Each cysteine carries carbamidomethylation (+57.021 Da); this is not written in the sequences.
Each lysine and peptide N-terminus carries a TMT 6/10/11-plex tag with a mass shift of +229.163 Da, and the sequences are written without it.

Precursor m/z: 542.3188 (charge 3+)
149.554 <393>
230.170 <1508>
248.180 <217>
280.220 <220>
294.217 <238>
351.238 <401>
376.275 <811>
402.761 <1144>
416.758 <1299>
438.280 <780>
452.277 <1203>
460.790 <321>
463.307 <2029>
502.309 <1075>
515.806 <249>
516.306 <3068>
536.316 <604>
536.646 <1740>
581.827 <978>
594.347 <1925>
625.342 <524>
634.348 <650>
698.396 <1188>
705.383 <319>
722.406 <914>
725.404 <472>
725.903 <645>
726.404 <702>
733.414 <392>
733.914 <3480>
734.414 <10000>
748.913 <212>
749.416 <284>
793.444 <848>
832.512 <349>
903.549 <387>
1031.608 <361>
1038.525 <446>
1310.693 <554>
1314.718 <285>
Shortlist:
* KGGMAQMSK 99%
Mods: only the fixed ones
Elemental formula: C61[13C]12H128N15[15N]3O18S2
Theoretical neutral mass: 1623.9409 Da
Bond coverage: 7 of 8
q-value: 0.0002
Species: Chaetomium thermophilum
Observed mass: 1623.935 Da
Peak labels:
149.554 <393> = none
230.170 <1508> = tag ion
248.180 <217> = none
280.220 <220> = none
294.217 <238> = b1++
351.238 <401> = b3++
376.275 <811> = y1
402.761 <1144> = none
416.758 <1299> = b4++
438.280 <780> = none
452.277 <1203> = b5++
460.790 <321> = none
463.307 <2029> = y2
502.309 <1075> = none
515.806 <249> = none
516.306 <3068> = b6++
536.316 <604> = p-H2O+++
536.646 <1740> = p-NH3+++
581.827 <978> = b7++
594.347 <1925> = y3
625.342 <524> = b8++
634.348 <650> = none
698.396 <1188> = none
705.383 <319> = y4-NH3
722.406 <914> = y4
725.404 <472> = none
725.903 <645> = none
726.404 <702> = none
733.414 <392> = none
733.914 <3480> = none
734.414 <10000> = none
748.913 <212> = none
749.416 <284> = none
793.444 <848> = y5
832.512 <349> = b4
903.549 <387> = b5
1031.608 <361> = b6
1038.525 <446> = y8
1310.693 <554> = none
1314.718 <285> = none

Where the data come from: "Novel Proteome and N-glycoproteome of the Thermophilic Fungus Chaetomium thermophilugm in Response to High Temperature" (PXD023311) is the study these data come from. The biological source of the sample is Thermochaetoides thermophila. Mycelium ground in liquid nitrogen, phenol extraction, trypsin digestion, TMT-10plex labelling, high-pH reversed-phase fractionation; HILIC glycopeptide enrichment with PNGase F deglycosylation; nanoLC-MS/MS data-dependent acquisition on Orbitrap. The sample was digested using trypsin. Fragmentation was carried out by HCD, with Q Exactive Plus as the instrument.